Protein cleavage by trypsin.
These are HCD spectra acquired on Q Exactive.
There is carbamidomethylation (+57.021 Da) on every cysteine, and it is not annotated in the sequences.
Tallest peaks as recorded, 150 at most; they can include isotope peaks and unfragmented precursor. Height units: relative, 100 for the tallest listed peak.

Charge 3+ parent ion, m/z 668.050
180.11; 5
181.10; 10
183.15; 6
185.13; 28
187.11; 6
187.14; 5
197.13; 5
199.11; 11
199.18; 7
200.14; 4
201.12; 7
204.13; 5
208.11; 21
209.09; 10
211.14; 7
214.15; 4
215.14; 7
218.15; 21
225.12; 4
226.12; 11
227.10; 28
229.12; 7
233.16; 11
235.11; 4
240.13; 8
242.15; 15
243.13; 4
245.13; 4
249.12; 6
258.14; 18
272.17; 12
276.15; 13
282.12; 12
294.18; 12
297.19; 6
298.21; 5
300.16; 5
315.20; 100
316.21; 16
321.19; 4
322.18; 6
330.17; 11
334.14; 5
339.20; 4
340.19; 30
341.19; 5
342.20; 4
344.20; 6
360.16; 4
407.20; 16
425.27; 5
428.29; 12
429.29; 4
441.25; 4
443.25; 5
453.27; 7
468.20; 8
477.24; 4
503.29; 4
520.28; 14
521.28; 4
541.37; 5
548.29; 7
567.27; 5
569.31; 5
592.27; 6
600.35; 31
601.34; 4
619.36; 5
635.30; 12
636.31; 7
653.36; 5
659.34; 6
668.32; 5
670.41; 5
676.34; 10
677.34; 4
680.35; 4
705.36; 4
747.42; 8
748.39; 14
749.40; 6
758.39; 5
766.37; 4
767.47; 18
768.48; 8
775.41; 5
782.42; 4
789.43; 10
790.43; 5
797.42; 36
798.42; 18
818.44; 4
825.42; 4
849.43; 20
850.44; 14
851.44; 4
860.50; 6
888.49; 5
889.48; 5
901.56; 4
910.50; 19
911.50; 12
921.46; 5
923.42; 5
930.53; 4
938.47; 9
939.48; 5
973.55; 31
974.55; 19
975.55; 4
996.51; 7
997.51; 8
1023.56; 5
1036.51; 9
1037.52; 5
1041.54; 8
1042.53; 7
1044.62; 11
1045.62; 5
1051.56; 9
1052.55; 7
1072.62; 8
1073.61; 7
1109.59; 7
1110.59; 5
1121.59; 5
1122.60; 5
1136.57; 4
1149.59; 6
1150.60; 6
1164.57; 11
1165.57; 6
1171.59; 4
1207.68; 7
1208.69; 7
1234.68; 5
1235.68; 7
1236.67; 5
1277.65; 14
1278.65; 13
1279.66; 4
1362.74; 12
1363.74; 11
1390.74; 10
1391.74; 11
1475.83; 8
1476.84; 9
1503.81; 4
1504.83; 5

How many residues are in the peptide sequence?
17 residues long.

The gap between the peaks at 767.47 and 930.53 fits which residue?
The gap comes to 163.06. The residue that fits is tyrosine (Y), residue mass 163.06.

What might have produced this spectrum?
ALIQLYRDVYPELLPAK, probability 0.99

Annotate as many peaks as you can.
b2 (185.13); y2-H2O (200.14); y2-NH3 (201.12); y2 (218.15); y3-H2O (297.19); b3 (298.21); y3 (315.20); y3 13C (316.21); internal PEL-H2O (322.18); internal PEL (340.19); internal PEL 13C (341.19); y4 (428.29); y4 13C (429.29); y5 (541.37); y6 (670.41); y7 (767.47); y7 13C (768.48); y8 (930.53); b8 (973.55); b8 13C (974.55); b8 13C2 (975.55); a9 (1044.62); a9 13C (1045.62); b9 (1072.62); a10 (1207.68); a10 13C (1208.69); b10 (1235.68)

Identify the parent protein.
Protein SDA1 (LMXM_17_1370, E9ARB0), residues 444 to 460.

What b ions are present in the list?
b2, b3, b8, b9 and b10.

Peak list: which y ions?
y2, y3, y4, y5, y6, y7 and y8.

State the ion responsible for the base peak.
The peak at m/z 315.20 belongs to y3, i.e. the last 3 residues (PAK), charge 1+.